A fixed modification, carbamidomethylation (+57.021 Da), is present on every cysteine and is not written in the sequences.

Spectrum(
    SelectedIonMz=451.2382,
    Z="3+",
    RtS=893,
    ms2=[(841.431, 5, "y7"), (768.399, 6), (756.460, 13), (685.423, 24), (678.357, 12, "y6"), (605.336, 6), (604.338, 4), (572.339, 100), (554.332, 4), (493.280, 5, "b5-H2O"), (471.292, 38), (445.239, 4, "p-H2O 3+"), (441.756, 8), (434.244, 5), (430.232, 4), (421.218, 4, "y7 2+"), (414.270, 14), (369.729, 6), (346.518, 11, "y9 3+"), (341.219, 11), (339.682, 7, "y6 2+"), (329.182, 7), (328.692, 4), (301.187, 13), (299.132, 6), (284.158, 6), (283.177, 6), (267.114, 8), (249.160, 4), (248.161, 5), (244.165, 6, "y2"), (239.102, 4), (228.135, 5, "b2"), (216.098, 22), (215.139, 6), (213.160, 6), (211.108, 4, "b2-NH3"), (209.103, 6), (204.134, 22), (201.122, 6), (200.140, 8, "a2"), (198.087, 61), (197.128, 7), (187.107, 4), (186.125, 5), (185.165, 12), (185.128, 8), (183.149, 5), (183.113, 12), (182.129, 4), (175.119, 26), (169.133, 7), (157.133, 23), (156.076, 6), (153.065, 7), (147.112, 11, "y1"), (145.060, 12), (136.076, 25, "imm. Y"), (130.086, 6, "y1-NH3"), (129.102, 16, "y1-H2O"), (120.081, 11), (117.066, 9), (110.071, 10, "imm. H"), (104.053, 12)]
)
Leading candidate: QVSPVYPHEAPK
Confidence in the match: low
Measured neutral mass: 1350.693 Da

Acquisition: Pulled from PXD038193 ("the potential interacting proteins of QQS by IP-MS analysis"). The biological material was derived from Arabidopsis thaliana. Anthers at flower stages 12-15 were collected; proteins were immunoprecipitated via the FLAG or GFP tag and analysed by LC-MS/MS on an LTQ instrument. Sample conditions: material: anthers; time: flower stage 12-15; genotype: QQS overexpression (35S:QQS-Flag); extract: anti-FLAG immunoprecipitation. Protein digestion was performed with trypsin. Instrument = LTQ; fragmentation = HCD.